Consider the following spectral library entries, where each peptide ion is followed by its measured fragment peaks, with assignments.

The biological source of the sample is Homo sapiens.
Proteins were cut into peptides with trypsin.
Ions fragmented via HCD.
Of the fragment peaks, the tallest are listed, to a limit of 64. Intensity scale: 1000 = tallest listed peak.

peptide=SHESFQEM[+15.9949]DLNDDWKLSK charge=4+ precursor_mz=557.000
110.072 [178] <Imm-H>
120.081 [956] <Imm-F>
129.102 [837] <y1-H2O>
130.086 [178] <y1-NH3>
132.081 [113]
136.076 [104]
147.113 [510] <y1>
159.091 [167] <Imm-W>
185.130 [106]
185.167 [107]
200.139 [194]
201.123 [703] <int(LS)>
201.139 [98]
205.717 [91]
213.158 [102]
215.139 [742]
216.113 [167]
225.099 [1000] <b2>
226.158 [96]
229.118 [190] <int(DL)>
234.144 [268] <y2>
239.150 [136]
240.134 [165]
242.149 [131]
243.135 [840]
244.110 [99]
244.166 [139]
280.626 [201]
315.179 [119] <int(WK)>
323.450 [134]
331.204 [208] <y5²⁺>
341.218 [145]
343.164 [141]
347.228 [465] <y3>
354.140 [590] <b3>
388.120 [132]
405.161 [118]
416.676 [134]
423.163 [154] <b4-H2O>
441.172 [753] <b4>
475.323 [232] <y4>
536.994 [199]
542.717 [162]
547.324 [246]
559.795 [180] <y9²⁺>
560.298 [193] <y9²⁺ iso1>
570.231 [713] <b5-H2O>
588.243 [462] <b5>
605.269 [513]
617.308 [193] <y10²⁺>
657.356 [148]
658.349 [175]
662.811 [146]
698.369 [177]
712.332 [262]
712.822 [474]
716.305 [290] <b6>
746.335 [184] <y12-H2O²⁺>
758.857 [175]
777.353 [214]
871.411 [204]
954.350 [500]
955.351 [714]
1005.482 [422]
ID confidence: 99%